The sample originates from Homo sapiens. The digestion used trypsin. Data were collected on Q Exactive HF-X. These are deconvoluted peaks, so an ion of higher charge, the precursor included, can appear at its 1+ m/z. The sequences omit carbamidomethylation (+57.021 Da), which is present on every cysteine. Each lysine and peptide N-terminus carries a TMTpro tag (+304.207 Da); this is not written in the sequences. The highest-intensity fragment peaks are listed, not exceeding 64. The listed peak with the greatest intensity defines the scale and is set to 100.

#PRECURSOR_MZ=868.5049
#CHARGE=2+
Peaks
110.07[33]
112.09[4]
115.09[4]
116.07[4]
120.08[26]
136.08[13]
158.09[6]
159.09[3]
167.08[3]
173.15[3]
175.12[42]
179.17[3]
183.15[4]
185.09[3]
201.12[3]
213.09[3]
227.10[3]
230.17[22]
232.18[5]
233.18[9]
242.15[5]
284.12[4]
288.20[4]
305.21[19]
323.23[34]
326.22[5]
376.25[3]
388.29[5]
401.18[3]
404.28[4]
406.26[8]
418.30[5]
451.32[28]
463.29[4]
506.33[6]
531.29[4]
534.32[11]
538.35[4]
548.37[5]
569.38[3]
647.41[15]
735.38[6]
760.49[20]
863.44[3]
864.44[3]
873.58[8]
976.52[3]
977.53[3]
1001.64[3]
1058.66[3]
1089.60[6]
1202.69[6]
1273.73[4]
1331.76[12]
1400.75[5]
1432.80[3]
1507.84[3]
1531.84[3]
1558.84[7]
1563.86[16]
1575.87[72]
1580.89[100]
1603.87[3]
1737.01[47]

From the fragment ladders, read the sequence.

The precursor sits at m/z 868.5049 with charge 2+, so the neutral mass is 1734.995 Da.

y series | from C-terminus | start H2O + H+ (19.018):
y1 175.12: +156.10 = R
y(n) 531.29: +356.17 = a gap that this step does not resolve
y(n) 735.38: +204.09 = possibly F + G
y(n) 863.44: +128.06 = Q
y(n) 976.52: +113.08 = L/I
y(n) 1089.60: +113.08 = L/I
y(n) 1202.69: +113.09 = L/I
y(n) 1273.73: +71.04 = A
Gap from the last y ion to MH+: 462.27 = possibly A + S, or G + T, after taking off the terminal +304.21

b ladder, starting at 1.007 for a proton, read from the N-terminus:
b1 406.26: +405.25 = T with the terminal +304.21
b2 463.29: +57.03 = G
b3 534.32: +71.03 = A
b4 647.41: +113.09 = L/I
b5 760.49: +113.08 = L/I
b6 873.58: +113.09 = L/I
b7 1001.64: +128.06 = Q
b8 1058.66: +57.02 = G

Joining the ladders at b 1058.66 and y 531.29: 147.06 = F

Result: TGALLLQGF[356.17 Da]R, incomplete where a mass is shown. L stands for leucine or isoleucine, which have the same mass.

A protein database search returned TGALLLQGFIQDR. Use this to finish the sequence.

356.17 = IQD (calculated 356.170)
Its calculated mass is 1734.995 Da, and the precursor gives 1734.995.

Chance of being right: 0.99
Fragment matches: y1 (175.12) | y4 (531.29) | y6 (735.38) | y7 (863.44) | y8 (976.52) | y9 (1089.60) | y10 (1202.69) | y11 (1273.73) | b1 (406.26) | b2 (463.29) | b3 (534.32) | b4 (647.41) | b5 (760.49) | b6 (873.58) | b7 (1001.64) | b8 (1058.66) | y1-NH3 (158.09) | y3-NH3 (401.18) | a3 (506.33) | int GAL (242.15) | immonium R-NH3 (112.09) | immonium F (120.08) | intact tag (305.21) | y8 isotope (977.53)